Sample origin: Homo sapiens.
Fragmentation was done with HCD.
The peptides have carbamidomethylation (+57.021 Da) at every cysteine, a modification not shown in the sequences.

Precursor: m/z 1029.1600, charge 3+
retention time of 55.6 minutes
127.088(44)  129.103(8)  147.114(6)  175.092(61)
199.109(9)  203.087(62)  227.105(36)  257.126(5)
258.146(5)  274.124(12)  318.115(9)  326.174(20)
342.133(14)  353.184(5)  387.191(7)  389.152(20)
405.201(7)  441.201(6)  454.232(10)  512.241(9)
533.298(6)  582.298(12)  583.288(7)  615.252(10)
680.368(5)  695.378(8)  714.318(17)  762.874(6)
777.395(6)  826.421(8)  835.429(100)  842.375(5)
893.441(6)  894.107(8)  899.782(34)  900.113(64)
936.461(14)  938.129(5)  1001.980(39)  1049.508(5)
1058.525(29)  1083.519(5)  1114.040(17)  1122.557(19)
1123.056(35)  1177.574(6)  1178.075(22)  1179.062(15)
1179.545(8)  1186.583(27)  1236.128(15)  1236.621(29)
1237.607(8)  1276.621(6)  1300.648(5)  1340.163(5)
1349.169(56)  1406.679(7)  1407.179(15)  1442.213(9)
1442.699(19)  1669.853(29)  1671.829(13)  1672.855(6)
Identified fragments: [(1669.853, "y14"), (835.429, "y14 2+"), (936.461, "y16 2+ +SD"), (1001.980, "y17 2+ +M"), (1058.525, "y18 2+ +I"), (1122.557, "y19 2+ +Q"), (1186.583, "y20 2+ +Q"), (1236.128, "y21 2+ +V"), (1300.648, "y22 2+ +E"), (1349.169, "y23 2+ +P"), (1406.679, "y24 2+ +D"), (938.129, "y24 3+"), (1442.213, "y25 2+ +A"), (203.087, "b2 +AM"), (274.124, "b3 +A"), (389.152, "b4 +D"), (615.252, "b6 +PE"), (714.318, "b7 +V"), (842.375, "b8 +Q"), (1083.519, "b10 +QI"), (1049.508, "b19 2+"), (826.421, "y14-H2O 2+"), (1114.040, "y19-NH3 2+"), (1177.574, "y20-H2O 2+"), (1178.075, "y20-NH3 2+"), (1340.163, "y23-H2O 2+"), (175.092, "a2"), (199.109, "PE-CO internal"), (227.105, "PE internal"), (257.126, "QQ internal"), (454.232, "PEVQ internal"), (1123.056, "y19 2+ M+1"), (1236.621, "y21 2+ M+1"), (1407.179, "y24 2+ M+1")]
Sequence: AMADPEVQQIMSDPAMRLILEQMQKDP (probable)
Modifications: none; Theoretical neutral mass: 3084.4752 Da; From protein: Stress-induced-phosphoprotein 1 (STIP1, P31948); Protein's organism: Homo sapiens